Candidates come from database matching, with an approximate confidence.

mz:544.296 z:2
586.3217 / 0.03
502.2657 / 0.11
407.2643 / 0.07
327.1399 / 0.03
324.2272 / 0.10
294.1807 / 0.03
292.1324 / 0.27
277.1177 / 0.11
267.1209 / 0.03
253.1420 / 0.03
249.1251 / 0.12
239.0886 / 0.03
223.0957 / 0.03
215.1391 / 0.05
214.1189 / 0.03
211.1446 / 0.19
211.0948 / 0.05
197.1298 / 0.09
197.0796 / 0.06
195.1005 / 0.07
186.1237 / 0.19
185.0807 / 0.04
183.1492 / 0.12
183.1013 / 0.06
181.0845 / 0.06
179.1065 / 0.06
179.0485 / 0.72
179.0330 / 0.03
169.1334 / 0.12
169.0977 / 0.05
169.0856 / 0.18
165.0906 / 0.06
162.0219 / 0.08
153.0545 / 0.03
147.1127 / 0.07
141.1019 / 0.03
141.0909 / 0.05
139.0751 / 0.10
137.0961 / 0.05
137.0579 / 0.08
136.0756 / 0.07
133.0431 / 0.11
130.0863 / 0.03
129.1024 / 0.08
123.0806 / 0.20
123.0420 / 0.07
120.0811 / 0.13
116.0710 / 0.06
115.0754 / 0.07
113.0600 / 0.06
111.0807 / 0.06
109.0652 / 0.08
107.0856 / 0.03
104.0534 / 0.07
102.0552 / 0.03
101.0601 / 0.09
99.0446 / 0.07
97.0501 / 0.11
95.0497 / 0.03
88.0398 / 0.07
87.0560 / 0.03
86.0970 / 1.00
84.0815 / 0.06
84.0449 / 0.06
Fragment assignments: 179.0485 = y1, 292.1324 = y2, 502.2657 = y4, 277.1177 = b2, 586.3217 = b5, 102.0552 = a1, 249.1251 = a2, 294.1807 = internal PVP, 324.2272 = internal PII, 407.2643 = internal LPVP, 84.0449 = immonium E-H2O, 86.0970 = immonium L/I, 120.0811 = immonium F, 133.0431 = immonium C(cam)
Candidate: EFLPVPIIC[Carbamidomethyl] (90%)
Mods: carbamidomethylation on C9; Source protein: ATP/GTP binding protein (GL50803_0010370, A8B588); Protein's organism: Giardia intestinalis; Observed mass: 1086.577 Da; Stretches of unproven order: E1-F2, L3-V5, P6-I7

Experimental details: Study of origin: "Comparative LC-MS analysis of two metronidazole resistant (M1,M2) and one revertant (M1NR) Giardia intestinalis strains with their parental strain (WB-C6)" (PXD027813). The specimen is from Giardia lamblia ATCC 50803. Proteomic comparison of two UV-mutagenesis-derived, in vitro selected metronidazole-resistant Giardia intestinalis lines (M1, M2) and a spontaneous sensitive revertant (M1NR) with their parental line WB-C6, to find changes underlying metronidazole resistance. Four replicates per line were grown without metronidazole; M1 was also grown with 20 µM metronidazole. Conditions of this sample: material: trophozoite cells; medium: TYI-S-33; strain: WB-C6; genotype: parental, metronidazole sensitive. Digestion of the proteins employed trypsin. Setup: Q Exactive Plus, HCD.